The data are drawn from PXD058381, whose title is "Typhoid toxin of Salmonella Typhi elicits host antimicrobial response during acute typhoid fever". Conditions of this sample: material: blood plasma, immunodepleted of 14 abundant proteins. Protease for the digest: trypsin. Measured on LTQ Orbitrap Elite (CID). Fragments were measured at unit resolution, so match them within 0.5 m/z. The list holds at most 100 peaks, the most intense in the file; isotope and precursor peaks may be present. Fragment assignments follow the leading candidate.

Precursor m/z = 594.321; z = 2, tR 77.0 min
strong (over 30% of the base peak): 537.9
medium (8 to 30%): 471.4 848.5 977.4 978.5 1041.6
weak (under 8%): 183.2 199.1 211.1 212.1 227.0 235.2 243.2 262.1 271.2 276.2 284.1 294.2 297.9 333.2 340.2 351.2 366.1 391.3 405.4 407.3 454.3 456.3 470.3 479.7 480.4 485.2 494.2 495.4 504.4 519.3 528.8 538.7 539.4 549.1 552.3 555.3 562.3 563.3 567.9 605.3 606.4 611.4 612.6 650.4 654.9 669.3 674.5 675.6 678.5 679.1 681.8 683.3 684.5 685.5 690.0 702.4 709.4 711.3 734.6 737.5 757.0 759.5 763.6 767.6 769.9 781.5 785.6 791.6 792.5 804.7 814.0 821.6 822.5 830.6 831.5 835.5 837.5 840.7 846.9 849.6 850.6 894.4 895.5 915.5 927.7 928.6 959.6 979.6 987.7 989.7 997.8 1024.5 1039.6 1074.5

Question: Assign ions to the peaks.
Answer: y10²⁺ 537.9 | y8 848.5 | y9 977.4 | y9 M+1 978.5 | b10 1041.6 | y10 1074.5 | y4 504.4 | y8 M+1 849.6 | b9 894.4 | y9-H2O 959.6 | y2 294.2 | b2 211.1 | a6 555.3 | y5 605.3 | b5 454.3 | y3 407.3 | y2-H2O 276.2 | b8 781.5 | b9 M+1 895.5

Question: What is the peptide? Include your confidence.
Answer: LPEGGETPLFK
Confidence: 0.99

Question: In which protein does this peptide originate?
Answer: Gelsolin (GSN, P06396), residues 380 to 390; number of other genes with the same peptide: 2.

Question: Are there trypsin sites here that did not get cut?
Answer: There are none.

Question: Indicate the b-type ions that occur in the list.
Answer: b2, b5, b8, b9 and b10.

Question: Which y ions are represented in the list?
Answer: y2, y3, y4, y5, y8, y9 and y10.